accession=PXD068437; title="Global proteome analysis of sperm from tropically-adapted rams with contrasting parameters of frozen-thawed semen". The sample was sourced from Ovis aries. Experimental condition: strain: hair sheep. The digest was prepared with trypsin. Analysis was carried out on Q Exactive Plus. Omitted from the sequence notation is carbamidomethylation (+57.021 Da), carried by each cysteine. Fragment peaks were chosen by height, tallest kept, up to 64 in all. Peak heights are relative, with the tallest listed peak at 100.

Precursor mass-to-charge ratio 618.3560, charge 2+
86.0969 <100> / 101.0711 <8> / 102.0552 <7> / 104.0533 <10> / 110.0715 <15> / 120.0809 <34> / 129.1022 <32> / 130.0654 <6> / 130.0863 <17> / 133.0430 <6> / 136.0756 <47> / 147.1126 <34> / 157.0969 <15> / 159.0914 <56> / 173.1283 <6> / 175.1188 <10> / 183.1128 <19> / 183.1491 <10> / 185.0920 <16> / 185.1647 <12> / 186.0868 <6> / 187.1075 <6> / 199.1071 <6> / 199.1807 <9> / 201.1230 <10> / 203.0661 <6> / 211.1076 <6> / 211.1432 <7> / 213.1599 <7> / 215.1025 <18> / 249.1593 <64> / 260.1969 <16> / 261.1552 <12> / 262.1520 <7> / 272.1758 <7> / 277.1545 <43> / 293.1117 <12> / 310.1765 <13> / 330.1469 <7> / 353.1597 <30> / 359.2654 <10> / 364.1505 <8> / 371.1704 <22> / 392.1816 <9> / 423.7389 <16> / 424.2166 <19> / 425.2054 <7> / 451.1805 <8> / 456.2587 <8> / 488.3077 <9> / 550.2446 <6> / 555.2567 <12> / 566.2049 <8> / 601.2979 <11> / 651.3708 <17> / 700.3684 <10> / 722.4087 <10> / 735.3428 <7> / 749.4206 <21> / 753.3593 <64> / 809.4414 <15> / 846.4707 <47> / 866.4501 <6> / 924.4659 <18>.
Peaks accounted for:
86.10 imm. L/I
120.08 imm. F
129.10 y1-H2O
130.09 y1-NH3
136.08 imm. Y
147.11 y1
249.16 a2
277.15 b2
423.74 y8++
601.30 int(PPTTGF)
749.42 y7
846.47 y8
Proposed peptide: YLIPPTTGFVK, probability 90%
Modified residues: none; Elemental formula: C61H94N12O15; Calculated monoisotopic mass: 1234.6962 Da; Mass error: +1.0 ppm; Matched intensity: 42%; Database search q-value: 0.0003; Residues the ladder does not order: Y1-L2, P5-V10